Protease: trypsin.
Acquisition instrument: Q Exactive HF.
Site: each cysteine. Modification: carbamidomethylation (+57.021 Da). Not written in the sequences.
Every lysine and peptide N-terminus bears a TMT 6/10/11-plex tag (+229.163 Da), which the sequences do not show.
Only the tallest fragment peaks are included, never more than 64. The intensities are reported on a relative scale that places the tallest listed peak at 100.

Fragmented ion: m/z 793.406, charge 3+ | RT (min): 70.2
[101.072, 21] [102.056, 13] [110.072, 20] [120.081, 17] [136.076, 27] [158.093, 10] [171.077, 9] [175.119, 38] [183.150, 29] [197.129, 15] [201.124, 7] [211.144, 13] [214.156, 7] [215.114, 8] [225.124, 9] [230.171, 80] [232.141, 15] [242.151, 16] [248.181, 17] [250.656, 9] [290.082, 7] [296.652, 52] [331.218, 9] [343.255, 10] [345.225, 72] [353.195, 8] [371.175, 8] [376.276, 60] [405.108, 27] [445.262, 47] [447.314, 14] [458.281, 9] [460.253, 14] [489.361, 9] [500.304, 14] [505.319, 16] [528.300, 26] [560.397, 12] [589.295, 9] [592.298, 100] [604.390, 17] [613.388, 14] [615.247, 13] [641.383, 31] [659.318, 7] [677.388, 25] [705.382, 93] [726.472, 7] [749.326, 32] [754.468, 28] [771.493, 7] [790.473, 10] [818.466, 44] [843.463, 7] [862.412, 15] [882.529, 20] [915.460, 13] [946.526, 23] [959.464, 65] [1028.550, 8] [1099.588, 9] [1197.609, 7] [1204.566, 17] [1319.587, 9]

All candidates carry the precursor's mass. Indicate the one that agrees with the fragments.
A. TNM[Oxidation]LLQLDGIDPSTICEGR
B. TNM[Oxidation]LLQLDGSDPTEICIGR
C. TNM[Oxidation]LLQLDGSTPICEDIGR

Candidate C.

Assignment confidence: very strong
Labelled peaks:
592.30: b3
705.38: b4
230.17: tag ion
345.23: y3
959.46: y8
445.26: b2
818.47: b5
175.12: y1
749.33: y6
641.38: b4-CH4SO
183.15: internal PI-CO
754.47: b5-CH4SO
405.11: internal CED
528.30: b3-CH4SO
677.39: a4
946.53: b6
101.07: immonium Q
882.53: b6-CH4SO
1204.57: y11
242.15: internal LQ
232.14: y2
862.41: y7
460.25: y4
615.25: internal PICED
211.14: internal PI
102.06: immonium E
790.47: a5
158.09: y1-NH3
1319.59: y12
331.22: b1
589.30: y5
215.11: y2-NH3
371.18: internal PIC
290.08: internal CE
214.16: internal LQ-CO